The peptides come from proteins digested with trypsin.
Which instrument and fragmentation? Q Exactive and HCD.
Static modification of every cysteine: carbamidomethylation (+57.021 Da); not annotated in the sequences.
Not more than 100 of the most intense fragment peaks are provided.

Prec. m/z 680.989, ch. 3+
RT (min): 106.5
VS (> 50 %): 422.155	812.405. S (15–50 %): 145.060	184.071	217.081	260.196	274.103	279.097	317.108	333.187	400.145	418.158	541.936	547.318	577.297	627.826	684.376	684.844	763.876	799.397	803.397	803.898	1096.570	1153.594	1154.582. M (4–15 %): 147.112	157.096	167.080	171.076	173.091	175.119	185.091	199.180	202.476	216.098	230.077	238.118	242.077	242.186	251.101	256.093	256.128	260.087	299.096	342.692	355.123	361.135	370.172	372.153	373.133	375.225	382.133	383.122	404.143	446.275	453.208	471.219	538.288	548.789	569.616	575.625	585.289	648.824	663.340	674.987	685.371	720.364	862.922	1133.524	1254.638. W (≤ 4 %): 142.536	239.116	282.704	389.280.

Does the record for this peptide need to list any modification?
No.

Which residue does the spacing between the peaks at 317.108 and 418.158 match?
The residue mass of threonine (T) is 101.048, which matches the gap of 101.050.

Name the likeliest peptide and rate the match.
GSGDTPSANTGPSIDHTLGTR (firm)

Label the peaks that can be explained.
145.060 b2, 157.096 int PS-CO, 167.080 int PS-H2O, 175.119 y1, 184.071 b3-H2O, 185.091 int PS, 216.098 int NT, 217.081 int DT, 238.118 int PSA-H2O, 242.077 int SGD-H2O, 256.093 int GDT-H2O, 256.128 int PSA, 260.087 int SGD, 274.103 int GDT, 299.096 b4-H2O, 317.108 b4, 333.187 y3, 342.692 y6 2+, 361.135 int SGDT, 370.172 int PSAN, 400.145 b5-H2O, 418.158 b5, 446.275 y4, 453.208 int SIDH, 471.219 int PSANT, 547.318 y5, 548.789 y10 2+, 577.297 y11 2+, 627.826 y12 2+, 674.987 parent-H2O 3+, 684.376 y6, 684.844 y13 2+, 720.364 y14 2+, 763.876 y15 2+, 799.397 y7, 803.397 y16-H2O 2+, 803.898 y16-NH3 2+, 812.405 y16 2+, 862.922 y17 2+, 1096.570 y10, 1153.594 y11, 1254.638 y12